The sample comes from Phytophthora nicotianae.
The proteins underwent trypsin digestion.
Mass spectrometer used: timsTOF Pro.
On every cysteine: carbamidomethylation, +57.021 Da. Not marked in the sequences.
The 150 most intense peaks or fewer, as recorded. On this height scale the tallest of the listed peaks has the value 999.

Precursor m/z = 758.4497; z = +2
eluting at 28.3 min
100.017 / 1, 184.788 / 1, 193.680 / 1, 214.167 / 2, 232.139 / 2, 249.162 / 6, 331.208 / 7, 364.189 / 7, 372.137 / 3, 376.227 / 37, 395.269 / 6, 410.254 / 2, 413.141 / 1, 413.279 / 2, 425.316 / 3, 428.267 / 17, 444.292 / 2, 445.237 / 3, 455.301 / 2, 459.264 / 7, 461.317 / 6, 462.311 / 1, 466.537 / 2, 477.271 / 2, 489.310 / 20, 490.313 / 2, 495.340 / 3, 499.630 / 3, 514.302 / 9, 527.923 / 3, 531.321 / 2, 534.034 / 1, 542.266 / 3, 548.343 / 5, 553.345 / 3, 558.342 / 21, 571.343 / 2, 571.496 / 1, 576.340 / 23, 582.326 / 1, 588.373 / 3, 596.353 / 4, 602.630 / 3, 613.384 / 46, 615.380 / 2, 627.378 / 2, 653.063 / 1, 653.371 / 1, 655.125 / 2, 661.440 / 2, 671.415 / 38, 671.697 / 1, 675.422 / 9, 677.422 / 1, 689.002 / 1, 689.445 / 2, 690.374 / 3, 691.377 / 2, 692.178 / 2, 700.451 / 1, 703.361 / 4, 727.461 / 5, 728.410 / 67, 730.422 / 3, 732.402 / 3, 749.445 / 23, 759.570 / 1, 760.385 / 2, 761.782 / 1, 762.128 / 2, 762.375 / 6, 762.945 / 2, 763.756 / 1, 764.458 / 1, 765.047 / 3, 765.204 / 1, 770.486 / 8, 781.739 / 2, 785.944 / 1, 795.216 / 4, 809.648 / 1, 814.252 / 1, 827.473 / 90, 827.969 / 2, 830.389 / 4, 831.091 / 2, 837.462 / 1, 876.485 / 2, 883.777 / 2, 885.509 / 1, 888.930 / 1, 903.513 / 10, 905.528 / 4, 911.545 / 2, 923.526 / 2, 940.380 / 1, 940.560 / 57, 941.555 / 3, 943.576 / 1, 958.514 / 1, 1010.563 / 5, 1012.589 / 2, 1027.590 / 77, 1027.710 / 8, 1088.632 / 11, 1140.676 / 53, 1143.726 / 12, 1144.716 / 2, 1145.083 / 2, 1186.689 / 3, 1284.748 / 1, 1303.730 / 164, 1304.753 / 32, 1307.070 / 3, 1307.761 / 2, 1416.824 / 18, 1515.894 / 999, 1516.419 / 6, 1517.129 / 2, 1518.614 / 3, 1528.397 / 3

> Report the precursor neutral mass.
It comes to 1514.885 Da, via (m/z − 1.00728) × 2.

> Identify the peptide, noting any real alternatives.
VIYLSIVDGKPVGR (confidence 0.99)

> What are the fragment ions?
{"232.14": "y2", "331.21": "y3", "364.19": "int(YLS)", "376.23": "b3", "410.25": "y4-H2O", "413.28": "int(LSIV)", "428.27": "y4", "461.32": "a4", "477.27": "int(IYLS)", "489.31": "b4", "490.31": "b4 iso1", "514.30": "y10++", "548.34": "a5", "576.34": "b5", "596.35": "y6-NH3", "613.38": "y6", "671.42": "b6-H2O", "728.41": "y7", "749.45": "p-H2O++", "770.49": "b7-H2O", "827.47": "y8", "885.51": "b8-H2O", "903.51": "b8", "923.53": "y9-NH3", "940.56": "y9", "941.56": "y9 iso1", "1010.56": "y10-NH3", "1027.59": "y10", "1088.63": "b10", "1140.68": "y11", "1284.75": "b12", "1303.73": "y12", "1416.82": "y13", "1515.89": "p"}

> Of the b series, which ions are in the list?
b3, b4, b5, b8, b10 and b12.

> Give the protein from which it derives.
DUF4833 domain-containing protein (AM587_10017185, W2GP35), residues 106 to 119 (shared; other genes: 1).

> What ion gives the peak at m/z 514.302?
The signal at m/z 514.302 corresponds to y10++, namely the last 10 residues (SIVDGKPVGR), charge 2+.

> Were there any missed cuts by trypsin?
No site was missed.